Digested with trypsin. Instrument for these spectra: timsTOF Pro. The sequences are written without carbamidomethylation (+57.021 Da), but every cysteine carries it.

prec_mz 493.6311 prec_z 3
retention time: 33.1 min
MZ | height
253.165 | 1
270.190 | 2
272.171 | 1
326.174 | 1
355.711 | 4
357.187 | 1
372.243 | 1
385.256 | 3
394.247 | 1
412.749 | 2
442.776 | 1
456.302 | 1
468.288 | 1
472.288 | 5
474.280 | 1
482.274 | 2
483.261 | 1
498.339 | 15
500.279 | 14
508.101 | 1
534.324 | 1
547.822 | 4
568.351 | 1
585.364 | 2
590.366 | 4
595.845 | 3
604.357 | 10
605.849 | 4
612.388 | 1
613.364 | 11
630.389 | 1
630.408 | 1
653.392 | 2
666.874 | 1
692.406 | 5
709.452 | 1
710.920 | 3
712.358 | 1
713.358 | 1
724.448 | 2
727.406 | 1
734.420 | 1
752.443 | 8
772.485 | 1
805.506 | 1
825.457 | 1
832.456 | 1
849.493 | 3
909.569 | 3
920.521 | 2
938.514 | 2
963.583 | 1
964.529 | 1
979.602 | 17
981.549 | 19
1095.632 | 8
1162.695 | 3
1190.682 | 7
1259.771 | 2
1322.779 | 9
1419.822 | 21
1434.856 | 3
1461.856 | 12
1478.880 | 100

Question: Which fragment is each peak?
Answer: 272.171 = y2 +PR, 385.256 = y3 +L, 498.339 = y4 +L, 355.711 = y6^2 +PD, 979.602 = y8 +IR, 1322.779 = y11 +LTE, 270.190 = b2 +RL, 500.279 = b4 +TE, 613.364 = b5 +I, 981.549 = b8 +RPD, 547.822 = b9^2 +L, 604.357 = b10^2 +L, 692.406 = y6-18, 253.165 = b2-17, 482.274 = b4-18, 483.261 = b4-17, 752.443 = b6-17, 849.493 = b7-17, 964.529 = b8-17, 1190.682 = b10-17, 595.845 = b10-17^2, 472.288 = a4, 1478.880 = prec

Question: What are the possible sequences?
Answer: RLTEIRPDLLPR
Match confidence: very high, 99%

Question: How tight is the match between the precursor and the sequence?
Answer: m/z calculated: 493.6316. Resulting error: -1.0 ppm.

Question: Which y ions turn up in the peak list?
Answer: y2, y3, y4, y6, y8 and y11.

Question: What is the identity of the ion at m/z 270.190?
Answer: m/z 270.190 represents b2, namely the first 2 residues (RL), charge 1+.

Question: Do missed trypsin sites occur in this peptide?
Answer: Missed sites: 1, after R1.